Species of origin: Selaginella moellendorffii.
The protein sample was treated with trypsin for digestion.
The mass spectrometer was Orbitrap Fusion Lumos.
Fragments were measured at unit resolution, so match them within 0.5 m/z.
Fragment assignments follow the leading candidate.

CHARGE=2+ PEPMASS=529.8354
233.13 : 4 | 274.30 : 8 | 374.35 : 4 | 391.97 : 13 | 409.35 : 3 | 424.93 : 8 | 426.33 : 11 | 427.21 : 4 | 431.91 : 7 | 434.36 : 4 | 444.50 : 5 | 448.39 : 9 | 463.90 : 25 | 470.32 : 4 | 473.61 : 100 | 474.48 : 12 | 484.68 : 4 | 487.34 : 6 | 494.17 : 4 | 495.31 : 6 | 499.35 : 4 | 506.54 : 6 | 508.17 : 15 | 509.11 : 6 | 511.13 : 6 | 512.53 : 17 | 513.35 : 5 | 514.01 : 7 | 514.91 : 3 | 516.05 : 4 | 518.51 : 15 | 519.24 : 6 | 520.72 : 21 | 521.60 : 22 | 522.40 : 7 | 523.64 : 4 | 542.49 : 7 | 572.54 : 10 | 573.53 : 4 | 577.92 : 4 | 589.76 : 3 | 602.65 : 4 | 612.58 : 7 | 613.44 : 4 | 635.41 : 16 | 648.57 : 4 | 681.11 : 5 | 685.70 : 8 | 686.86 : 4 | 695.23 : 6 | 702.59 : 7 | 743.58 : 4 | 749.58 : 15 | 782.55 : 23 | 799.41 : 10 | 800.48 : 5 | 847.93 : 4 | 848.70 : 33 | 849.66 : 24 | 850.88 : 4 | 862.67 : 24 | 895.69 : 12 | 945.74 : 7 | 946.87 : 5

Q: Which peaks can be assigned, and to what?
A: 374.35 (b3) | 444.50 (y4) | 473.61 (y8(2+)) | 487.34 (b4) | 520.72 (precursor-H2O(2+)) | 572.54 (y5) | 573.53 (y5 iso1) | 685.70 (y6) | 686.86 (y6 iso1) | 782.55 (b7-NH3) | 799.41 (b7) | 800.48 (b7 iso1) | 848.70 (y7) | 895.69 (b8-NH3) | 945.74 (y8) | 946.87 (y8 iso1)

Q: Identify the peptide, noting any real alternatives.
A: LPYLQAIIK [99%]

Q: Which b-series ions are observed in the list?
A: b3, b4 and b7.